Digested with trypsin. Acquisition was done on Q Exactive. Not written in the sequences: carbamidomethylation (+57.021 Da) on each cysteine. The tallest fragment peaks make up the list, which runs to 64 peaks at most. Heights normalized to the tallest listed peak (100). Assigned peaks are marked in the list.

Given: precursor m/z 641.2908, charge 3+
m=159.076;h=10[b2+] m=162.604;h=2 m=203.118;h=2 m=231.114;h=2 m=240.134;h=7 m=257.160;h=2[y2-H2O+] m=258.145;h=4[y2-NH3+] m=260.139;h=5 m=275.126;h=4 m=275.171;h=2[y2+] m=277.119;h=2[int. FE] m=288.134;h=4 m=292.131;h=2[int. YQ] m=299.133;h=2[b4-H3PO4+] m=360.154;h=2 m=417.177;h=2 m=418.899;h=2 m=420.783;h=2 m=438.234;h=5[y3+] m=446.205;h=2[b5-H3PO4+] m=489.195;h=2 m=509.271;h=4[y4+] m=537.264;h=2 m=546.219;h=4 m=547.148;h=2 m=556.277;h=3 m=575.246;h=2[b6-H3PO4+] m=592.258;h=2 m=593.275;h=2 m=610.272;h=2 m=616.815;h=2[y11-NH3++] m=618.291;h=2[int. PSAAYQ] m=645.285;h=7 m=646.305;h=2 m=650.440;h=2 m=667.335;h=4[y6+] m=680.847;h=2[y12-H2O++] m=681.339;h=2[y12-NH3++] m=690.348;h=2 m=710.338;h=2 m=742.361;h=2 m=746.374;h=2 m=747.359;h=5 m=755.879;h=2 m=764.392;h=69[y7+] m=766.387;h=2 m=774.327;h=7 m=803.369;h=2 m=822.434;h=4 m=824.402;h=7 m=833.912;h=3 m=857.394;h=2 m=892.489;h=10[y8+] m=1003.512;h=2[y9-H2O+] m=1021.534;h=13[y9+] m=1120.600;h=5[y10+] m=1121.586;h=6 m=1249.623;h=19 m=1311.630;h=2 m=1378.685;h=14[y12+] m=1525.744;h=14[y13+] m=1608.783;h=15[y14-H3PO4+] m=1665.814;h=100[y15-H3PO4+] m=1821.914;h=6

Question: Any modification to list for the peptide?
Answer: Yes, namely phosphorylation on T4.

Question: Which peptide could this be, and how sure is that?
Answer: SAGT(ph)FEEVEKPSAAYQK
Confidence: 0.85
Could also be: S(ph)AGTFEEVEKPSAAYQK (confidence 0.10)
Same sequence; the site is what is uncertain.

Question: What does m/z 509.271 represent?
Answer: Assignment for m/z 509.271: y4+, i.e. the last 4 residues (AYQK), charge 1+.

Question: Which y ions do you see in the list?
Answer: y2, y3, y4, y6, y7, y8, y9, y10, y12 and y13.